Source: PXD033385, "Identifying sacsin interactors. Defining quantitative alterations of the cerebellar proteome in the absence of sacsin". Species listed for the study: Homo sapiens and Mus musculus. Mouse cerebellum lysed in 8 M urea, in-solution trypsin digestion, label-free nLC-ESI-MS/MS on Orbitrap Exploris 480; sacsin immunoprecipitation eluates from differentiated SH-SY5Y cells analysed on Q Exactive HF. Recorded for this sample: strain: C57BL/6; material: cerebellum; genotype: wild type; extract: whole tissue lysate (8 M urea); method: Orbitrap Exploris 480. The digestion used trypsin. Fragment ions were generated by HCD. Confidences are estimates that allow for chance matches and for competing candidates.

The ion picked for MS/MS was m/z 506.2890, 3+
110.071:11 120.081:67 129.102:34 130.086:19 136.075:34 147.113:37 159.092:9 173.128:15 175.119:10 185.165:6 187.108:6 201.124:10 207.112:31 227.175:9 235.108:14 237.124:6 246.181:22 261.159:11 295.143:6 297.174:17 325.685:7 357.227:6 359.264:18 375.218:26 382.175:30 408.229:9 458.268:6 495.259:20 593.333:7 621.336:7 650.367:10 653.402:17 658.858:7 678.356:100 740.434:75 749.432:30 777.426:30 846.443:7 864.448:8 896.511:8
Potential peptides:
* SLRTYGVSFFLVK (confidence 0.99)
PTMs: none; Theoretical neutral mass: 1515.8449 Da; Precursor mass error: +0.1 ppm; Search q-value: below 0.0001; Measured neutral mass: 1515.845 Da; Order not fixed by the main ion series: S1-L2
Peak identities: 120.081 -> immonium F; 129.102 -> y1-H2O; 130.086 -> y1-NH3; 136.075 -> immonium Y; 147.113 -> y1; 173.128 -> a2; 187.108 -> VS internal; 201.124 -> b2; 207.112 -> SF-CO internal; 235.108 -> SF internal; 246.181 -> y2; 261.159 -> FL internal; 295.143 -> FF internal; 357.227 -> b3; 359.264 -> y3; 382.175 -> SFF internal; 408.229 -> FFL internal; 458.268 -> b4; 495.259 -> SFFL internal; 621.336 -> b5; 653.402 -> y5; 678.356 -> b6; 740.434 -> y6; 749.432 -> a7; 777.426 -> b7; 846.443 -> b8-H2O